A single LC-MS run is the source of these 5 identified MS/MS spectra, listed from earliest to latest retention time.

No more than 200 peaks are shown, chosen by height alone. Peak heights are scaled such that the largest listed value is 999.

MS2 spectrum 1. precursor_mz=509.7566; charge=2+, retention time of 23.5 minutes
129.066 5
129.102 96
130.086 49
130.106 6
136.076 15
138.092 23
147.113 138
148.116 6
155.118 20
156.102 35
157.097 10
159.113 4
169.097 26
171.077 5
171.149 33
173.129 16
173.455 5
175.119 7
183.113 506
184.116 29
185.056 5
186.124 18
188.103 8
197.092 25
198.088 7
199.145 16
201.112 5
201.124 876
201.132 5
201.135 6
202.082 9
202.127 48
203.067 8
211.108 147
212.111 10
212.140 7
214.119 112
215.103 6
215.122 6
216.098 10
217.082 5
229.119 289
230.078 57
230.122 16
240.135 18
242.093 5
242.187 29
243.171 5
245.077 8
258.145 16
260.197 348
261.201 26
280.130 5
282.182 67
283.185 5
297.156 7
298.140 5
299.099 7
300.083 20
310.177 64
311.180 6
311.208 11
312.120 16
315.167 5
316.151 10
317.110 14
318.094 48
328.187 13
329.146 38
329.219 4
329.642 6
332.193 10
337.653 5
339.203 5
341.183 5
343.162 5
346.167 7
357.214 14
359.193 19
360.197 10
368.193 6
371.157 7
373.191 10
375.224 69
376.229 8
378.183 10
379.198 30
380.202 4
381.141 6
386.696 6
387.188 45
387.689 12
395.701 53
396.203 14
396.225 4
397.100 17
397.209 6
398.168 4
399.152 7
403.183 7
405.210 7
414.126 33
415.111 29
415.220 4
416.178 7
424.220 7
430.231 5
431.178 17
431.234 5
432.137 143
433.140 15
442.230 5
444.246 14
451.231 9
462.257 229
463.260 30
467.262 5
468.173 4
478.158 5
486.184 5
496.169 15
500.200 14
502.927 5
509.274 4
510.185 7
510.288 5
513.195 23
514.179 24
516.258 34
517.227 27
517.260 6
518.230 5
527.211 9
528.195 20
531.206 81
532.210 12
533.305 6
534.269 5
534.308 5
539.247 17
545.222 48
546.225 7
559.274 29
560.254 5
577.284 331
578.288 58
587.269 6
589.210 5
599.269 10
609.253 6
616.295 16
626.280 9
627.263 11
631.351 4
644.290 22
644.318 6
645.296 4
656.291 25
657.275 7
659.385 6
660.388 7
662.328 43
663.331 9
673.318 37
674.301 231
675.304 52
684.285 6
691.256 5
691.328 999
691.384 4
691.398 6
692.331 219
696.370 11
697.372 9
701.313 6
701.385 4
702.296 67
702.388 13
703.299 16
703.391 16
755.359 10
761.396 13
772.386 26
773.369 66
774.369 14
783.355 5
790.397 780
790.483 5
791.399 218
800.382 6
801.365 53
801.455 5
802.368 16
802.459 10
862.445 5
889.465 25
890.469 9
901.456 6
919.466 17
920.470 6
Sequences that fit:
1) EVVNDSDLK, probability 99%
Theoretical neutral mass: 1017.4979 Da; Intensity explained: 75%; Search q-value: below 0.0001; Protein match: Chaperone protein DnaK (dnaK, A0AA86AMD5)
What each peak is:
mz,ion
129.102,y(1)-H2O
130.086,y(1)-NH3
130.106,y(1)-H2O isotope
147.113,y(1)
148.116,y(1) isotope
171.149,internal-VV-CO
185.056,internal-DS-H2O
186.124,internal-VN-CO
199.145,internal-VV
201.124,a(2)
202.082,internal-ND-CO
203.067,internal-DS
211.108,b(2)-H2O
212.111,b(2)-H2O isotope
214.119,internal-VN
215.122,internal-VN isotope
229.119,b(2)
230.078,internal-ND
230.122,b(2) isotope
242.187,y(2)-H2O
243.171,y(2)-NH3
260.197,y(2)
261.201,y(2) isotope
298.140,internal-SDL-H2O
299.099,internal-NDS-H2O
300.083,internal-DSD-H2O
310.177,b(3)-H2O
311.180,b(3)-H2O isotope
316.151,internal-SDL
317.110,internal-NDS
318.094,internal-DSD
328.187,b(3)
329.146,internal-VND
337.653,y(6)-NH3 2+
346.167,y(6) 2+
357.214,y(3)-H2O
375.224,y(3)
376.229,y(3) isotope
386.696,y(7)-H2O 2+
387.188,y(7)-NH3 2+
387.689,y(7)-NH3 2+ isotope
395.701,y(7) 2+
396.203,y(7) 2+ isotope
416.178,internal-VNDS
424.220,b(4)-H2O
431.178,internal-DSDL
432.137,internal-NDSD
433.140,internal-NDSD isotope
442.230,b(4)
444.246,y(4)-H2O
462.257,y(4)
463.260,y(4) isotope
539.247,b(5)-H2O
559.274,y(5)-H2O
560.254,y(5)-NH3
577.284,y(5)
578.288,y(5) isotope
616.295,a(6)
626.280,b(6)-H2O
627.263,b(6)-NH3
644.290,b(6)
645.296,b(6) isotope
673.318,y(6)-H2O
674.301,y(6)-NH3
675.304,y(6)-NH3 isotope
691.328,y(6)
692.331,y(6) isotope
772.386,y(7)-H2O
773.369,y(7)-NH3
774.369,y(7)-NH3 isotope
790.397,y(7)
791.399,y(7) isotope
889.465,y(8)
890.469,y(8) isotope
Probably mixed in: NTVASIAPDK, charge 2, m/z 508.27; its peaks: b(2) 216.098, b(3) 315.167, y(3) 359.193, y(4) 430.231, y(7) 701.385

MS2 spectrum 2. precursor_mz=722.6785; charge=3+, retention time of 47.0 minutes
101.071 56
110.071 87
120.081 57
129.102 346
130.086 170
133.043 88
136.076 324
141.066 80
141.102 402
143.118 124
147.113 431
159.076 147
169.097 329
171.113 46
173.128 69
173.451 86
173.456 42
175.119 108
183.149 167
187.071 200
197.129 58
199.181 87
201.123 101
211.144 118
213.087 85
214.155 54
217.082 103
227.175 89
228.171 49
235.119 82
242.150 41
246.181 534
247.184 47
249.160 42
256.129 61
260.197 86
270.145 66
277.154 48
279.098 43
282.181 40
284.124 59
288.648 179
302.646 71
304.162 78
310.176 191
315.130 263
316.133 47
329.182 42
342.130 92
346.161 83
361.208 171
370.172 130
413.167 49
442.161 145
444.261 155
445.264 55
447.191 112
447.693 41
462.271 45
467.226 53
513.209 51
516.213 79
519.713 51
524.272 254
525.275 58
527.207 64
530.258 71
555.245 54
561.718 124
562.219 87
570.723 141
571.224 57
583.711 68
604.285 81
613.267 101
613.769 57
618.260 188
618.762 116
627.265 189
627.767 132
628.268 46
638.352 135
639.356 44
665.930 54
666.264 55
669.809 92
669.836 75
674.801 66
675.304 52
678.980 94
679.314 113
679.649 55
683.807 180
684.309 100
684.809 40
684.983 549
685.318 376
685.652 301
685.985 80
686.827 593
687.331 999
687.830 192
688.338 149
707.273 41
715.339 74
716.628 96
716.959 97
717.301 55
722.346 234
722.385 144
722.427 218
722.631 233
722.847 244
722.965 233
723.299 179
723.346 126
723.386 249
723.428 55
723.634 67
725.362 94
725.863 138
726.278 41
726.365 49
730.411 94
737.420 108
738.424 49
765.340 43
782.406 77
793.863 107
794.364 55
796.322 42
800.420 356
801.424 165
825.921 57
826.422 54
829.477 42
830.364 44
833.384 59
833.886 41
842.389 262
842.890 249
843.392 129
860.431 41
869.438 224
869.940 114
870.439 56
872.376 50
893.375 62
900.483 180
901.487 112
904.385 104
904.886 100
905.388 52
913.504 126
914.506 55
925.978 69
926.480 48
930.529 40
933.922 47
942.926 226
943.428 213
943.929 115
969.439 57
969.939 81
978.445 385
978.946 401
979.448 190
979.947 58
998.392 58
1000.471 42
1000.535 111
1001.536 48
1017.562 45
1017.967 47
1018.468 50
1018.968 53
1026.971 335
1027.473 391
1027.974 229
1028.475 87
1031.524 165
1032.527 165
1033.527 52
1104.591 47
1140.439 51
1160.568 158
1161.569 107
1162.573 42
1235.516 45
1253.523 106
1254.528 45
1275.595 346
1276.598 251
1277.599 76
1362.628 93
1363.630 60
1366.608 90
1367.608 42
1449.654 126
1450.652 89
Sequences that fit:
1) IPASNPHSSDC[+57.0215]SLLYYDVK, probability 99%
Theoretical neutral mass: 2165.0099 Da; Intensity explained: 59%; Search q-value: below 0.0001; Protein match: NADH-ubiquinone oxidoreductase chain G (SMUL_0201, A0AA86DX19)
What each peak is:
mz,ion
110.071,imm(H)
129.102,y(1)-H2O
130.086,y(1)-NH3
133.043,imm(C(cam))
136.076,imm(Y)
141.066,internal-AS-H2O
141.102,internal-PA-CO
147.113,y(1)
159.076,internal-AS
169.097,internal-PA
173.128,internal-SL-CO
183.149,a(2)
201.123,internal-SL
211.144,b(2)
228.171,y(2)-H2O
235.119,internal-PH
246.181,y(2)
247.184,y(2) isotope
249.160,internal-LY-CO
256.129,internal-PAS
277.154,internal-LY
279.098,internal-YD
282.181,b(3)
361.208,y(3)
370.172,internal-PASN
442.161,internal-YYD
467.226,internal-PASNP
524.272,y(4)
525.275,y(4) isotope
555.245,internal-LYYD
604.285,internal-PASNPH
618.260,b(12)-H2O 2+
618.762,b(12)-H2O 2+ isotope
627.265,b(12) 2+
627.767,b(12) 2+ isotope
628.268,b(12) 2+ 2nd isotope
674.801,b(13)-H2O 2+
675.304,b(13)-H2O 2+ isotope
683.807,b(13) 2+
684.309,b(13) 2+ isotope
684.809,b(13) 2+ 2nd isotope
684.983,y(18) 3+
685.318,y(18) 3+ isotope
685.652,y(18) 3+ 2nd isotope
685.985,y(18) 3+ 3rd isotope
687.331,y(5)
688.338,y(5) isotope
782.406,y(6)-H2O
793.863,y(13) 2+
794.364,y(13) 2+ isotope
800.420,y(6)
801.424,y(6) isotope
833.384,y(14)-H2O 2+
833.886,y(14)-H2O 2+ isotope
842.389,y(14) 2+
842.890,y(14) 2+ isotope
843.392,y(14) 2+ 2nd isotope
913.504,y(7)
914.506,y(7) isotope
933.922,y(16)-H2O 2+
942.926,y(16) 2+
943.428,y(16) 2+ isotope
943.929,y(16) 2+ 2nd isotope
969.439,y(17)-H2O 2+
969.939,y(17)-NH3 2+
978.445,y(17) 2+
978.946,y(17) 2+ isotope
979.448,y(17) 2+ 2nd isotope
979.947,y(17) 2+ 3rd isotope
1000.535,y(8)
1001.536,y(8) isotope
1017.967,y(18)-H2O 2+
1018.468,y(18)-H2O 2+ isotope
1018.968,y(18)-H2O 2+ 2nd isotope
1026.971,y(18) 2+
1027.473,y(18) 2+ isotope
1027.974,y(18) 2+ 2nd isotope
1028.475,y(18) 2+ 3rd isotope
1160.568,y(9)
1161.569,y(9) isotope
1162.573,y(9) 2nd isotope
1235.516,b(12)-H2O
1253.523,b(12)
1254.528,b(12) isotope
1275.595,y(10)
1276.598,y(10) isotope
1277.599,y(10) 2nd isotope
1362.628,y(11)
1363.630,y(11) isotope
1366.608,b(13)
1367.608,b(13) isotope
1449.654,y(12)
1450.652,y(12) isotope
Probably mixed in: LLLSSTVGSAPTAVK, charge 2, m/z 722.43; its peaks: b(2) 227.175, y(8) 730.411, y(9) 829.477, y(10) 930.529, y(11) 1017.562, y(12) 1104.591

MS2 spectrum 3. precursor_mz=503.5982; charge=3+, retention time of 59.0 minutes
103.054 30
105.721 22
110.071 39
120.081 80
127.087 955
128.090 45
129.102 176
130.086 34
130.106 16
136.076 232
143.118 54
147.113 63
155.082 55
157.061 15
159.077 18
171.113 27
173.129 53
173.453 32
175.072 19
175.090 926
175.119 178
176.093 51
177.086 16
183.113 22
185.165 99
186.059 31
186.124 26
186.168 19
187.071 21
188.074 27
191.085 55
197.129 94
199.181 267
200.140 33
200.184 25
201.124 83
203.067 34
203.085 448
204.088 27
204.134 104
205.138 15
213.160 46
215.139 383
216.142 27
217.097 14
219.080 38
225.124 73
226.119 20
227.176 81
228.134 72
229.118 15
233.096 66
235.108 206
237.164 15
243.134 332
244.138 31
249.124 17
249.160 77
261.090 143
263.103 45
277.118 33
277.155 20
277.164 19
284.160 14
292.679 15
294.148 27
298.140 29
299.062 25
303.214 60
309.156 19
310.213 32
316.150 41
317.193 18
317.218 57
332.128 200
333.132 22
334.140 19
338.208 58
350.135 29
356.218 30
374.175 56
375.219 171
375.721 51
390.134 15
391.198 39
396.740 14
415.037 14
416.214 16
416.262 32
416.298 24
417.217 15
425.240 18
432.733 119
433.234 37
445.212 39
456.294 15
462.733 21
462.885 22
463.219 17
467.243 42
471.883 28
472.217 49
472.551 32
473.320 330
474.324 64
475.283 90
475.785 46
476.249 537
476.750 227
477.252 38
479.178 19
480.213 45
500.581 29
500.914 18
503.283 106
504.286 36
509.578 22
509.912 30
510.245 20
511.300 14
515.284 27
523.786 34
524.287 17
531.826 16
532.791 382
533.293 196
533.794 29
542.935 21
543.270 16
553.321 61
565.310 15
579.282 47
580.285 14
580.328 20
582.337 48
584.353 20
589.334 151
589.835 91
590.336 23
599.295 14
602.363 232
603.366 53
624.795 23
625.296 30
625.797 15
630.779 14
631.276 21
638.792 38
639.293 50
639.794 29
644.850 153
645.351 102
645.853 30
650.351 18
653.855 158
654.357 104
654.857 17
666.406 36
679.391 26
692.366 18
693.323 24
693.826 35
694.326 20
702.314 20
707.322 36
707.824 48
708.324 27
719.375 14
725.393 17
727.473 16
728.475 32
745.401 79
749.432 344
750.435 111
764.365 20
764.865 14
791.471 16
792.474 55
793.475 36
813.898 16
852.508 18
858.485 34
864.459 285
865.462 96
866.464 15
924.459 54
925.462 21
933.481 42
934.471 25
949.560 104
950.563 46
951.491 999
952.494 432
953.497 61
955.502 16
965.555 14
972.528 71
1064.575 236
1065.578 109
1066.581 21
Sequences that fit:
1) AMELISDFEGLKR, probability 99%
Theoretical neutral mass: 1507.7705 Da; Intensity explained: 68%; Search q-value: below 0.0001; Protein match: Anthranilate synthase component 1 (trpE, A0AA86AKP1)
What each peak is:
mz,ion
120.081,imm(F)
143.118,internal-GL-CO
159.077,internal-EG-CO
171.113,internal-GL
173.129,internal-IS-CO
175.072,internal-SD-CO
175.090,a(2)
175.119,y(1)
176.093,a(2) isotope
183.113,internal-IS-H2O
187.071,internal-EG
199.181,internal-LI-CO
200.140,y(3)-NH3 2+
200.184,internal-LI-CO isotope
201.124,internal-IS
203.067,internal-SD
203.085,b(2)
204.088,b(2) isotope
215.139,internal-EL-CO
216.142,internal-EL-CO isotope
225.124,internal-EL-H2O
227.176,internal-LI
233.096,internal-ME-CO
235.108,internal-DF-CO
237.164,y(4) 2+
243.134,internal-EL
244.138,internal-EL isotope
249.124,internal-FE-CO
261.090,internal-ME
263.103,internal-DF
277.118,internal-FE
292.679,y(5)-H2O 2+
298.140,internal-ISD-H2O
303.214,y(2)
316.150,internal-ISD
332.128,b(3)
333.132,b(3) isotope
334.140,internal-FEG
338.208,internal-ELI-H2O
350.135,internal-SDF
356.218,internal-ELI
374.175,internal-MEL
375.219,y(6) 2+
375.721,y(6) 2+ isotope
416.298,y(3)
417.217,a(4)
432.733,y(7) 2+
433.234,y(7) 2+ isotope
445.212,b(4)
456.294,y(4)-NH3
463.219,internal-ISDF
467.243,y(8)-H2O 2+
473.320,y(4)
474.324,y(4) isotope
476.249,y(8) 2+
476.750,y(8) 2+ isotope
477.252,y(8) 2+ 2nd isotope
479.178,internal-SDFE
523.786,y(9)-H2O 2+
524.287,y(9)-H2O 2+ isotope
532.791,y(9) 2+
533.293,y(9) 2+ isotope
533.794,y(9) 2+ 2nd isotope
580.328,y(10)-H2O 2+
584.353,y(5)-H2O
589.334,y(10) 2+
589.835,y(10) 2+ isotope
590.336,y(10) 2+ 2nd isotope
602.363,y(5)
603.366,y(5) isotope
644.850,y(11)-H2O 2+
645.351,y(11)-H2O 2+ isotope
645.853,y(11)-H2O 2+ 2nd isotope
653.855,y(11) 2+
654.357,y(11) 2+ isotope
654.857,y(11) 2+ 2nd isotope
719.375,y(12) 2+
749.432,y(6)
750.435,y(6) isotope
864.459,y(7)
865.462,y(7) isotope
866.464,y(7) 2nd isotope
933.481,y(8)-H2O
934.471,y(8)-NH3
951.491,y(8)
952.494,y(8) isotope
953.497,y(8) 2nd isotope
1064.575,y(9)
1065.578,y(9) isotope
1066.581,y(9) 2nd isotope

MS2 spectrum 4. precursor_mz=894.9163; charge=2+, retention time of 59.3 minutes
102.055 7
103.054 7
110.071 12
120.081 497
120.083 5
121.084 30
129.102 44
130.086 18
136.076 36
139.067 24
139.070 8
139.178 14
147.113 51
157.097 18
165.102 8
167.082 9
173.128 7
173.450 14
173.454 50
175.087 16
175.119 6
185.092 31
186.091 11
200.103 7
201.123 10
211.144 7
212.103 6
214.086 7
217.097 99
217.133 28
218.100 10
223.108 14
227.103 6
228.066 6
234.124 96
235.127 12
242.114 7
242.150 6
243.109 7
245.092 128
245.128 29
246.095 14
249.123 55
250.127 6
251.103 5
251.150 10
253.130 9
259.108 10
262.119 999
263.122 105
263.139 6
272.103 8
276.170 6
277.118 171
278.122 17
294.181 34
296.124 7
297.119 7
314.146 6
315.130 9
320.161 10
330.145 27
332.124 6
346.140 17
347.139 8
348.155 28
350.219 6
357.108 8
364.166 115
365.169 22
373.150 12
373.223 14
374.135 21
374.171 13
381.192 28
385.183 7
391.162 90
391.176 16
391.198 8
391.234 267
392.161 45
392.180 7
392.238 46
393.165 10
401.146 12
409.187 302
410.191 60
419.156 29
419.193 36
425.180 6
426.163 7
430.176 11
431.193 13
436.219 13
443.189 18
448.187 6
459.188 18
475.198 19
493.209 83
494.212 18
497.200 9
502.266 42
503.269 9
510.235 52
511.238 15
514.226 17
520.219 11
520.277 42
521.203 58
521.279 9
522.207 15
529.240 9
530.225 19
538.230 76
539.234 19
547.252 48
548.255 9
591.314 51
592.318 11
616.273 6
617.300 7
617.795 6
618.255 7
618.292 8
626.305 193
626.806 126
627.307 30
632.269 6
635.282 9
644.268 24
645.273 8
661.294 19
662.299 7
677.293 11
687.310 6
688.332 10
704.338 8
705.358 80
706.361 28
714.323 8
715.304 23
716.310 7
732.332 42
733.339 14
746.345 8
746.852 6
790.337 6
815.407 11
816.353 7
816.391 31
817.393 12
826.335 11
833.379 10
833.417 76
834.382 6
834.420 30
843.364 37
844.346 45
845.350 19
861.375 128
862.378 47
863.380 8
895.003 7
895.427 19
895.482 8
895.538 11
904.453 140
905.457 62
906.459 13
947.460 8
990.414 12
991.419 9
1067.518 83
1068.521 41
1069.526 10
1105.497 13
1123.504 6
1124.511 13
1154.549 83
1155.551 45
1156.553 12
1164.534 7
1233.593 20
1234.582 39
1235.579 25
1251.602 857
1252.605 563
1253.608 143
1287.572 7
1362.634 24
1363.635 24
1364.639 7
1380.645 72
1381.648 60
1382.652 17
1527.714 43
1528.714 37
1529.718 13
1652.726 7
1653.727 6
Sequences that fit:
1) FNFEPSYAQNAEPFK, probability 99%
Theoretical neutral mass: 1787.8155 Da; Intensity explained: 81%; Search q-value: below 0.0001; Protein match: Molybdopterin molybdenumtransferase (moeA2, A0AA86ALK5)
What each peak is:
mz,ion
102.055,imm(E)
120.081,imm(F)
121.084,imm(F) isotope
129.102,y(1)-H2O
130.086,y(1)-NH3
136.076,imm(Y)
147.113,y(1)
157.097,internal-PS-CO
167.082,internal-PS-H2O
185.092,internal-PS
200.103,internal-AQ
217.133,internal-PF-CO
223.108,internal-SY-CO
227.103,internal-EP
234.124,a(2)
235.127,a(2) isotope
243.109,internal-QN
245.092,b(2)-NH3
245.128,internal-PF
246.095,b(2)-NH3 isotope
249.123,internal-FE-CO
250.127,internal-FE-CO isotope
251.103,internal-SY
259.108,internal-FE-H2O
262.119,b(2)
263.122,b(2) isotope
276.170,y(2)-H2O
277.118,internal-FE
278.122,internal-FE isotope
294.181,y(2)
297.119,internal-NAE-H2O
314.146,internal-AQN
315.130,internal-NAE
330.145,internal-PSY-H2O
348.155,internal-PSY
373.150,internal-NFE-H2O
373.223,y(3)-H2O
374.171,internal-FEP
381.192,a(3)
385.183,internal-AQNA
391.162,internal-NFE
391.176,b(3)-H2O
391.234,y(3)
392.238,y(3) isotope
409.187,b(3)
410.191,b(3) isotope
419.193,internal-PSYA
443.189,internal-QNAE
502.266,y(4)-H2O
503.269,y(4)-H2O isotope
510.235,a(4)
511.238,a(4) isotope
520.219,b(4)-H2O
520.277,y(4)
521.203,b(4)-NH3
521.279,y(4) isotope
522.207,b(4)-NH3 isotope
538.230,b(4)
539.234,b(4) isotope
547.252,internal-PSYAQ
548.255,internal-PSYAQ isotope
591.314,y(5)
592.318,y(5) isotope
617.300,y(11)-H2O 2+
618.255,b(5)-NH3
626.305,y(11) 2+
626.806,y(11) 2+ isotope
627.307,y(11) 2+ 2nd isotope
635.282,b(5)
661.294,internal-PSYAQN
662.299,internal-PSYAQN isotope
688.332,y(6)-NH3
705.358,y(6)
706.361,y(6) isotope
815.407,y(7)-H2O
816.391,y(7)-NH3
817.393,y(7)-NH3 isotope
833.417,y(7)
834.420,y(7) isotope
904.453,y(8)
905.457,y(8) isotope
906.459,y(8) 2nd isotope
1067.518,y(9)
1068.521,y(9) isotope
1069.526,y(9) 2nd isotope
1154.549,y(10)
1155.551,y(10) isotope
1156.553,y(10) 2nd isotope
1233.593,y(11)-H2O
1234.582,y(11)-NH3
1235.579,y(11)-NH3 isotope
1251.602,y(11)
1252.605,y(11) isotope
1253.608,y(11) 2nd isotope
1362.634,y(12)-H2O
1363.635,y(12)-H2O isotope
1364.639,y(12)-H2O 2nd isotope
1380.645,y(12)
1381.648,y(12) isotope
1382.652,y(12) 2nd isotope
1527.714,y(13)
1528.714,y(13) isotope
1529.718,y(13) 2nd isotope

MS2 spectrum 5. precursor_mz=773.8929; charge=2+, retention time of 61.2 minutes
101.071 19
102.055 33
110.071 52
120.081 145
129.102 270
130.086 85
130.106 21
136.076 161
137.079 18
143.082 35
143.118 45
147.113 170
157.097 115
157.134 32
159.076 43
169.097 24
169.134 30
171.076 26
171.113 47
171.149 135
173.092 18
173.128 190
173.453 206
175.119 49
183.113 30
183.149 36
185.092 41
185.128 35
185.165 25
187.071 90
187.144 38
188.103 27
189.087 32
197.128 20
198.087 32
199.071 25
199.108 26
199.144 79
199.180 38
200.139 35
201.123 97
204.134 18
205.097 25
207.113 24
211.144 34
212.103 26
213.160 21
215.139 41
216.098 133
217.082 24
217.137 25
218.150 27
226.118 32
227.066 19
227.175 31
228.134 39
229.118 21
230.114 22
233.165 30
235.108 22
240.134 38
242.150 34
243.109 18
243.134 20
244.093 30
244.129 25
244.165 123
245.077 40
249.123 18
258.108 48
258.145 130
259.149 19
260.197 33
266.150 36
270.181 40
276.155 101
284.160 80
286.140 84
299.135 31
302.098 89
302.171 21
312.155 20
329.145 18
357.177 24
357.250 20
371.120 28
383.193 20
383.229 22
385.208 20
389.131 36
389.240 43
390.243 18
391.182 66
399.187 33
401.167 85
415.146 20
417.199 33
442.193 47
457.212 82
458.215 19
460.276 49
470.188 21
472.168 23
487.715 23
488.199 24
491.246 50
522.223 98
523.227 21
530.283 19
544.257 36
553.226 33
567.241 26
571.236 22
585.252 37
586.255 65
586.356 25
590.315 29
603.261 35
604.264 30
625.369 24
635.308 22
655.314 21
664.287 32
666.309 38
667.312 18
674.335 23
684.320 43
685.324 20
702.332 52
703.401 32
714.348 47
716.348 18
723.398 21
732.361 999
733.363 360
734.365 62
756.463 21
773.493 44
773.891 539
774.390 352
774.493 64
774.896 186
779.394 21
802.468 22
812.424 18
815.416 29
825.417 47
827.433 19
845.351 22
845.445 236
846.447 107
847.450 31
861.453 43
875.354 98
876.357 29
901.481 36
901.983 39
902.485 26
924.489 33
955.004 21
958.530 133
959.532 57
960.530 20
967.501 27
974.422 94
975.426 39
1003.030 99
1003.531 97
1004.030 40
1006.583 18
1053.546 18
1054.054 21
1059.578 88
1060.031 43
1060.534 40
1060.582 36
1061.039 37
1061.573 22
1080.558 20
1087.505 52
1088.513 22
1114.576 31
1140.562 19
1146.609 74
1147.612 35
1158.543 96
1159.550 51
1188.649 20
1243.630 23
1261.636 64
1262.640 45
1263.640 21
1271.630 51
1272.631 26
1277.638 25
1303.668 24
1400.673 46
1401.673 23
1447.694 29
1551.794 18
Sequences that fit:
1) VGEDSTLIPLMDEK, probability 90%
Theoretical neutral mass: 1545.7596 Da; Intensity explained: 55%; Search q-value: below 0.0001; Protein match: ATP-dependent zinc metalloprotease FtsH (ftsH, A0AA86DYV8)
What each peak is:
mz,ion
102.055,imm(E)
129.102,a(2)
130.086,y(1)-NH3
130.106,a(2) isotope
147.113,y(1)
157.097,b(2)
159.076,internal-GE-CO
171.076,internal-ST-H2O
183.149,internal-IP-CO
187.071,internal-GE
187.144,internal-TL-CO
189.087,internal-ST
197.128,internal-TL-H2O
199.180,internal-LI-CO
211.144,internal-IP
215.139,internal-TL
217.082,internal-ED-CO
227.066,internal-ED-H2O
227.175,internal-LI
245.077,internal-ED
258.145,a(3)
259.149,a(3) isotope
276.155,y(2)
284.160,internal-STL-H2O
286.140,b(3)
302.098,internal-GED
302.171,internal-STL
389.131,internal-GEDS
391.182,y(3)
401.167,b(4)
417.199,internal-DSTL
457.212,internal-PLMD
458.215,internal-PLMD isotope
470.188,b(5)-H2O
488.199,b(5)
522.223,y(4)
523.227,y(4) isotope
571.236,b(6)-H2O
586.255,internal-PLMDE
635.308,y(5)
674.335,a(7)
684.320,b(7)-H2O
685.324,b(7)-H2O isotope
702.332,b(7)
714.348,y(6)-H2O
732.361,y(6)
733.363,y(6) isotope
734.365,y(6) 2nd isotope
773.891,p 2+
774.390,p 2+ isotope
774.896,p 2+ 2nd isotope
815.416,b(8)
827.433,y(7)-H2O
845.445,y(7)
846.447,y(7) isotope
847.450,y(7) 2nd isotope
958.530,y(8)
959.532,y(8) isotope
960.530,y(8) 2nd isotope
1059.578,y(9)
1060.582,y(9) isotope
1146.609,y(10)
1147.612,y(10) isotope
1243.630,y(11)-H2O
1261.636,y(11)
1262.640,y(11) isotope
1263.640,y(11) 2nd isotope
1271.630,b(12)
1272.631,b(12) isotope
1400.673,b(13)
1401.673,b(13) isotope
1447.694,y(13)
Probably mixed in: FGTTSEVGIFEMTK, charge 2, m/z 773.88; its peaks: b(2) 205.097, y(5) 655.314, y(7) 825.417, y(8) 924.489, y(10) 1140.562

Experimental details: Organisms in this study: Sulfurospirillum multivorans and Sulfurospirillum cavolei NBRC 109482. Proteomics of Sulfurospirillum multivorans and Sulfurospirillum cavolei to study fermentative hydrogen production. Cells were grown on pyruvate alone (fermentation) or pyruvate with fumarate as electron acceptor (respiration), and their proteomes were compared to identify the hydrogenase and enzymes involved in fermentation. The sample: material: cells; extract: crude extract, short SDS gel cleanup. enzyme=trypsin. Tandem mass spectra were obtained on Orbitrap Fusion by means of HCD fragmentation.